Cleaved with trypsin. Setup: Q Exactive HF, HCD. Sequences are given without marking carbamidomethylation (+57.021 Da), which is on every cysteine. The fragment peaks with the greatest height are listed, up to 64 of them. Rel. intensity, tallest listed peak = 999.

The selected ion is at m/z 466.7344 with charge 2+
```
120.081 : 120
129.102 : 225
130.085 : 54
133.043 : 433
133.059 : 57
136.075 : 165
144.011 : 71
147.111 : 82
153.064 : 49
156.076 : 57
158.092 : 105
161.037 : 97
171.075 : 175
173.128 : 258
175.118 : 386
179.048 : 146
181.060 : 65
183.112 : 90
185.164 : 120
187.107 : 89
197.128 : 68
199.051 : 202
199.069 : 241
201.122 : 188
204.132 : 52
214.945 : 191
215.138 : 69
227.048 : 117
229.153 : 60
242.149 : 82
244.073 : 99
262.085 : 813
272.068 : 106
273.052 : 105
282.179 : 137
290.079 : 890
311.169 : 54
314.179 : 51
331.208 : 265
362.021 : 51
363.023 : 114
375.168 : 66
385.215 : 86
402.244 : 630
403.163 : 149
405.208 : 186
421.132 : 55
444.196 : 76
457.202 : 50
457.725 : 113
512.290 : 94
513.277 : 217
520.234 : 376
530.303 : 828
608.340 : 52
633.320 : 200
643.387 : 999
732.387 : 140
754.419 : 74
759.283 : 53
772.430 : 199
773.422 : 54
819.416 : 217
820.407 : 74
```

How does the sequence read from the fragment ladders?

Precursor neutral mass is 931.454 Da (m/z 466.7344, charge state 2+).

y series, C-terminal residue first, counted from water plus a proton (19.018):
y1 175.118: +156.100 = R
y? 331.208: +156.090 = a gap (could be R, or G + V, in either order)
y? 402.244: +71.036 = A
y? 530.303: +128.059 = Q
y? 643.387: +113.084 = L/I
y? 772.430: +129.043 = E
Going from the last y ion to the whole peptide (MH+): 160.03 = C(+57.02)

Start at 1.007 (a proton) and follow the b series from the N-terminus:
b2 290.079: +289.072 = a gap (could be C(+57.02) + E, in either order)
b3 403.163: +113.084 = L/I

Reading, N- to C-terminus: CELQA[156.090]R (unresolved stretches are given as masses). L is written for L/I.

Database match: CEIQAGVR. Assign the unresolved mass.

The gap of 156.090 is GV, calculated 156.090.
The peptide's calculated mass is 931.455 Da.

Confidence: secure
Fragment assignments: {"a1": 133.043, "y1-NH3": 158.092, "y1": 175.118, "int. IQ": 242.149, "a2": 262.085, "b2-H2O": 272.068, "b2": 290.079, "y3-NH3": 314.179, "y3": 331.208, "a3": 375.168, "y4-NH3": 385.215, "y4": 402.244, "b3": 403.163, "parent-H2O++": 457.725, "y5-NH3": 513.277, "y5": 530.303, "y6": 643.387, "y7-H2O": 754.419, "y7": 772.430}